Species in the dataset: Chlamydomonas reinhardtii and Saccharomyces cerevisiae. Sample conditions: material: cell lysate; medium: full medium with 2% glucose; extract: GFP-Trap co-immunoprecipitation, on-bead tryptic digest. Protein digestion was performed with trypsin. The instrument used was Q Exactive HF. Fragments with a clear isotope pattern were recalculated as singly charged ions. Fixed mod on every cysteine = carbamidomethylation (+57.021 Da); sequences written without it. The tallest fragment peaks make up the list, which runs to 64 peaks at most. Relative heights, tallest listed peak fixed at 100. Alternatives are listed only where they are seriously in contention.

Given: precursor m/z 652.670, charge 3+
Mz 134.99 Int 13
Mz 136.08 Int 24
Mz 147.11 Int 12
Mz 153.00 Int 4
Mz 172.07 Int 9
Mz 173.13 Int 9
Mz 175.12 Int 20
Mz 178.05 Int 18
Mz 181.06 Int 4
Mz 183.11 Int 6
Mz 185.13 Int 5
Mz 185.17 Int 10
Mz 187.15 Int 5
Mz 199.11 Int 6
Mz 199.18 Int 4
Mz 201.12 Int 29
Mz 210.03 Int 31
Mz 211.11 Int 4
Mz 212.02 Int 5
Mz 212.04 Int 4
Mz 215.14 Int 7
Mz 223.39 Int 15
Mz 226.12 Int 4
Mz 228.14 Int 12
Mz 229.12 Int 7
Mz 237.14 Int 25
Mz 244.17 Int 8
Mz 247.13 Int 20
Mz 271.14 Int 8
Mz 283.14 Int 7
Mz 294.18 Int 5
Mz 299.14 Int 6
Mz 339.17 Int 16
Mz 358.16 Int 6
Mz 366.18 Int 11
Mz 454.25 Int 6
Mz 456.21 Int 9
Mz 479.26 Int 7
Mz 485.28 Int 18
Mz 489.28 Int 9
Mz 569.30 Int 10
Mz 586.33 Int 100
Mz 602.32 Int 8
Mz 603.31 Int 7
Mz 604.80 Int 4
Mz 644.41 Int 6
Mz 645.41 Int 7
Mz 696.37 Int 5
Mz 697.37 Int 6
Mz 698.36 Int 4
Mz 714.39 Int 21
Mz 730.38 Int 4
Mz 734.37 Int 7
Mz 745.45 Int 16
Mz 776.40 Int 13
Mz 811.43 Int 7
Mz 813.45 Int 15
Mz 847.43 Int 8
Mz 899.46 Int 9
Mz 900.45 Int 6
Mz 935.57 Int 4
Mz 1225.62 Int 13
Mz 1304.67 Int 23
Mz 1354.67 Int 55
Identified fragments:
1354.67: b11
237.14: b2
136.08: imm Y
247.13: y2
1225.62: b10
366.18: b3
899.46: b7
456.21: internal EPTQ
229.12: y2-H2O
479.26: b4
358.16: y3-H2O
604.80: b10-NH3++
Peptide candidates: {"VHELKYEPTQEIIEDI": 0.99}
Theoretical neutral mass: 1954.9888 Da; Matched intensity: 24%; Bond coverage: 7 of 15; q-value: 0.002; Protein's organism: Saccharomyces cerevisiae